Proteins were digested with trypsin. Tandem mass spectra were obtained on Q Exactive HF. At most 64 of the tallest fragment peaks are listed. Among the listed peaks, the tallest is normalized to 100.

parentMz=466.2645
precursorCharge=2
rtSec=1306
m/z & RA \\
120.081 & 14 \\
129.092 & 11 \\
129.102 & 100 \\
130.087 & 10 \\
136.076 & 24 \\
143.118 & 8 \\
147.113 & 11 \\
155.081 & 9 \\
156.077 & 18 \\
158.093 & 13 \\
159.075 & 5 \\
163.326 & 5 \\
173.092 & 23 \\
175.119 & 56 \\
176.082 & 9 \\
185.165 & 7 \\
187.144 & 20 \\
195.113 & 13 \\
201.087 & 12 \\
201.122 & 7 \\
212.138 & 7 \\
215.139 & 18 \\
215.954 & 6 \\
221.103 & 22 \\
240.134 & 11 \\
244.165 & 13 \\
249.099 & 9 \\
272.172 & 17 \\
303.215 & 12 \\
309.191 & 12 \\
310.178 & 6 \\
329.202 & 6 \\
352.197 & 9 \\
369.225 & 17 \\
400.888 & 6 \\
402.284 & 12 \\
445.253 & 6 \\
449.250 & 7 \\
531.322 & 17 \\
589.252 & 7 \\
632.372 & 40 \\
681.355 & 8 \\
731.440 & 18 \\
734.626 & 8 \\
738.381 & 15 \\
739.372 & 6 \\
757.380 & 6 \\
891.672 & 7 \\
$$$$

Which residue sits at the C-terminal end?
The residue is arginine (R).

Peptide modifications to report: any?
None to report.

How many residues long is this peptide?
It contains 8 residues.

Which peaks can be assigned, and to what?
175.119 (y1 +R), 303.215 (y2 +K), 402.284 (y3 +V), 531.322 (y4 +E), 632.372 (y5 +T), 731.440 (y6 +V), 201.087 (b2 +EA), 158.093 (y1-NH3), 173.092 (a2)

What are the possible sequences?
EAVTEVKR [0.99]

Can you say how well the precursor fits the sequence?
Referenced to the computed m/z of 466.2640, the error is +1.1 ppm.

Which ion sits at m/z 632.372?
What appears at m/z 632.372 is y5, namely the last 5 residues (TEVKR), charge 1+.

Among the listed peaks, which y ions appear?
y1, y2, y3, y4, y5 and y6.

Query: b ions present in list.
b2.